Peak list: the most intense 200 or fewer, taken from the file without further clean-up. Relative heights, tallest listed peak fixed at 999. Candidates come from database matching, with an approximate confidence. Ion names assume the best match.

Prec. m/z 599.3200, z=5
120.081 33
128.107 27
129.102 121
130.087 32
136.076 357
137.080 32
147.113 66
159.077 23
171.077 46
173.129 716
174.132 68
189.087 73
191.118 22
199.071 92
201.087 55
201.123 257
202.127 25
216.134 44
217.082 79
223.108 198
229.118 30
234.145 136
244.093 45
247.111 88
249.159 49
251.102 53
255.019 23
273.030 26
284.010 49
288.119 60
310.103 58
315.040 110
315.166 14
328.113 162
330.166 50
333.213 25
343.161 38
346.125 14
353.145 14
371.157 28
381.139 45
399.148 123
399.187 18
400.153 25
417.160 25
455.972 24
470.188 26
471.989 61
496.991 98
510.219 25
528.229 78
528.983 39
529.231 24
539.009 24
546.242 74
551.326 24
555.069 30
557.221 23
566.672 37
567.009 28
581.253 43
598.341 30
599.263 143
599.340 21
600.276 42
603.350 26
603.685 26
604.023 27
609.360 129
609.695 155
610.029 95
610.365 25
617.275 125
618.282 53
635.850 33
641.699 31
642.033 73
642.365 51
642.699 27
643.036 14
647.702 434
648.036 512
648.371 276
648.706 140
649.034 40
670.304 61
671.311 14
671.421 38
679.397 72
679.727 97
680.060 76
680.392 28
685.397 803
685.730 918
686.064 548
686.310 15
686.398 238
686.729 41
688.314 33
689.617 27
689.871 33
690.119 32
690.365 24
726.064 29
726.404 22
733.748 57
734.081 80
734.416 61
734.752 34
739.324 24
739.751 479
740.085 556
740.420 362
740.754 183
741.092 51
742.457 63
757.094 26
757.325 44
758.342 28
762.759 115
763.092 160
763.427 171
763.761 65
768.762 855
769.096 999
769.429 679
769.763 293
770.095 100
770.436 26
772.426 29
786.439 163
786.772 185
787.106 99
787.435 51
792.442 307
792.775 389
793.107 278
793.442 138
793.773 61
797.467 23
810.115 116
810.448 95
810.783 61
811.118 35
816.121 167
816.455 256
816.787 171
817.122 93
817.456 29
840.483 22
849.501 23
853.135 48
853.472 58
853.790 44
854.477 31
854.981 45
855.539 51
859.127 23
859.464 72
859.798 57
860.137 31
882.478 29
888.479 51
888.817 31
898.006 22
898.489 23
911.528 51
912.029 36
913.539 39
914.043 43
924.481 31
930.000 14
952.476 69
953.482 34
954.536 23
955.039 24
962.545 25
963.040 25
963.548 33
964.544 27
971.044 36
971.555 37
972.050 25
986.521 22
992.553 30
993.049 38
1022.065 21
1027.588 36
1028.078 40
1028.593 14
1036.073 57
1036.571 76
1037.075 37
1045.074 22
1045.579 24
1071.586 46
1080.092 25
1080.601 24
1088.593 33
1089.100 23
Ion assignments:
- 129.102: y(1)-H2O
- 130.087: y(1)-NH3
- 136.076: imm Y
- 137.080: imm Y+i
- 147.113: y(1)
- 159.077: int(AS)
- 173.129: a(2)
- 174.132: a(2)+i
- 189.087: int(ES-CO)
- 199.071: int(ES-H2O)
- 201.087: int(EA)
- 201.123: b(2)
- 202.127: b(2)+i
- 216.134: y(2)-H2O
- 217.082: int(ES)
- 223.108: int(SY-CO)
- 229.118: int(VE)
- 234.145: y(2)
- 244.093: int(DQ)
- 251.102: int(SY)
- 288.119: int(SEA)
- 328.113: int(ESE-H2O)
- 330.166: b(3)
- 333.213: y(3)
- 346.125: int(ESE)
- 399.187: b(4)-H2O
- 417.160: int(ESEA)
- 528.229: b(5)-H2O
- 528.983: y(13)^3
- 529.231: b(5)-H2O+i
- 546.242: b(5)
- 566.672: y(14)^3
- 567.009: y(14)^3+i
- 609.360: y(15)^3
- 609.695: y(15)^3+i
- 610.029: y(15)^3+2i
- 610.365: y(15)^3+3i
- 617.275: b(6)
- 618.282: b(6)+i
- 647.702: y(16)^3
- 648.036: y(16)^3+i
- 648.371: y(16)^3+2i
- 648.706: y(16)^3+3i
- 670.304: b(7)-H2O
- 671.311: b(7)-H2O+i
- 685.397: y(17)^3
- 685.730: y(17)^3+i
- 686.064: y(17)^3+2i
- 686.398: y(17)^3+3i
- 688.314: b(7)
- 739.751: y(18)^3
- 740.085: y(18)^3+i
- 740.420: y(18)^3+2i
- 740.754: y(18)^3+3i
- 768.762: y(19)^3
- 769.096: y(19)^3+i
- 769.429: y(19)^3+2i
- 769.763: y(19)^3+3i
- 792.442: y(20)^3
- 792.775: y(20)^3+i
- 793.107: y(20)^3+2i
- 793.442: y(20)^3+3i
- 816.121: y(21)^3
- 816.455: y(21)^3+i
- 816.787: y(21)^3+2i
- 817.122: y(21)^3+3i
- 849.501: y(14)^2
- 859.127: y(22)^3
- 859.464: y(22)^3+i
- 859.798: y(22)^3+2i
- 860.137: y(22)^3+3i
- 913.539: y(15)^2
- 914.043: y(15)^2+i
- 962.545: y(16)-NH3^2
- 963.040: y(16)-NH3^2+i
- 963.548: y(16)-NH3^2+2i
- 971.044: y(16)^2
- 971.555: y(16)^2+i
- 972.050: y(16)^2+2i
- 1027.588: y(17)^2
Ranking:
1) TVESEAASYLDQISRYYITRAKLVSK picked at isotope +1	probable, 90%
Modified residues: none
Formula: C133H215N35O43
Monoisotopic mass: 2990.5713 Da
Source protein: Proteasome activator complex subunit 3 (PSME3, P61289)
Position in protein: 167-192
Measured neutral mass: 2991.564 Da (M+1 peak)
Order not shown by the fragments: T1-V2, S14-L23

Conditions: Species sampled: Homo sapiens. Digest: trypsin. The fragments were produced by HCD.